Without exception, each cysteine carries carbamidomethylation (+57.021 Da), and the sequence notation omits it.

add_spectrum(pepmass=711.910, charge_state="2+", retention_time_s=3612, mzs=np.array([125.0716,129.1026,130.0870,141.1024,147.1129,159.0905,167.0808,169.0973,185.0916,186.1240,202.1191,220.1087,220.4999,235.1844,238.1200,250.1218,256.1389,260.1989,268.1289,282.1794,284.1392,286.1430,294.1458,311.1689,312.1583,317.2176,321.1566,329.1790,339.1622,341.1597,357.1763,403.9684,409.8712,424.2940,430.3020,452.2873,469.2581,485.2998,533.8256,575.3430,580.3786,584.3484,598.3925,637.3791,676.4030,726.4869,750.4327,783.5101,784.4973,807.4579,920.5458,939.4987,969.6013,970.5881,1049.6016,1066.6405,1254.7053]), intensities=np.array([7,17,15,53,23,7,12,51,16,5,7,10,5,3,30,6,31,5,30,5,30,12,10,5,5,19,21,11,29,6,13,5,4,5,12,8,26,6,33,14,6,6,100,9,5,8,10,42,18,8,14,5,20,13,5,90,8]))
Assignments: 147.11 y1 | 260.20 y2 | 317.22 y3 | 430.30 y4 | 598.39 y6 | 726.49 y7 | 783.51 y8 | 969.60 y9 | 485.30 y9++ | 1066.64 y10 | 533.83 y10++ | 584.35 y11++ | 1254.71 y12 | 169.10 b2 | 357.18 b4 | 129.10 y1-H2O | 130.09 y1-NH3 | 1049.60 y10-NH3 | 575.34 y11-H2O++ | 238.12 b3-H2O | 339.16 b4-H2O | 141.10 a2 | 167.08 PS-H2O internal | 185.09 PS internal | 186.12 GK internal | 282.18 PAL internal | 284.14 PW internal | 341.16 PWG internal | 452.29 PALGL internal | 469.26 PWGK internal | 159.09 immonium W
Interpretation: APSTPWGKPALGLK
P(correct): 99%
Chemical formula: C67H107N17O17; Theoretical neutral mass: 1421.8031 Da; Explained intensity: 73%; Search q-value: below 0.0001; From protein: Large ribosomal subunit protein uL2 (rplB, Q97SV2)

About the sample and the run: The sample analysed here came from Streptococcus pneumoniae TIGR4. Experimental condition: strain: TIGR4; material: purified 70S ribosome; genotype: wild type; extract: in-gel trypsin digest, three gel slices. Digest: trypsin. The spectra were recorded on Q Exactive HF.